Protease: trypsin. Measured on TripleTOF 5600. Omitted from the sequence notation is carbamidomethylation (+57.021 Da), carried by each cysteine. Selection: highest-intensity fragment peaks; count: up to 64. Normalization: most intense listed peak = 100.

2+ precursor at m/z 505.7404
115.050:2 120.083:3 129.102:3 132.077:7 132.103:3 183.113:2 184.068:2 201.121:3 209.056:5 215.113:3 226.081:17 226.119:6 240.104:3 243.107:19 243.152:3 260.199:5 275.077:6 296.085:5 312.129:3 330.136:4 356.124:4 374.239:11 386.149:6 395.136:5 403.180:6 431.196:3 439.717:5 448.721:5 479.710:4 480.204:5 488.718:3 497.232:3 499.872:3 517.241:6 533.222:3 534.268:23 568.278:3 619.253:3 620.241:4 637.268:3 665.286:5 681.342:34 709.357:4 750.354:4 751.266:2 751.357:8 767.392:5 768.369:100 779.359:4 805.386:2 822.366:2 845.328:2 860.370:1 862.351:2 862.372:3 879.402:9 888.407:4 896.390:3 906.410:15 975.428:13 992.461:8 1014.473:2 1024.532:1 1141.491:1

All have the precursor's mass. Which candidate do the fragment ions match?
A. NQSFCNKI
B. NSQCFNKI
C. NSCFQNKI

A, i.e. NQSFCNKI.

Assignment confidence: almost certain
Labelled peaks: F immonium (120.083), y1 (132.103), a2 (215.113), b2-17 (226.081), b2 (243.107), y2 (260.199), b3-18 (312.129), b3 (330.136), y3 (374.239), internal SFC (395.136), y7-18^2 (439.717), y7^2 (448.721), p-17^2 (497.232), y4-17 (517.241), y4 (534.268), y5 (681.342), y6-18 (750.354), y6-17 (751.357), y6 (768.369), b7-17 (862.351), y7-17 (879.402)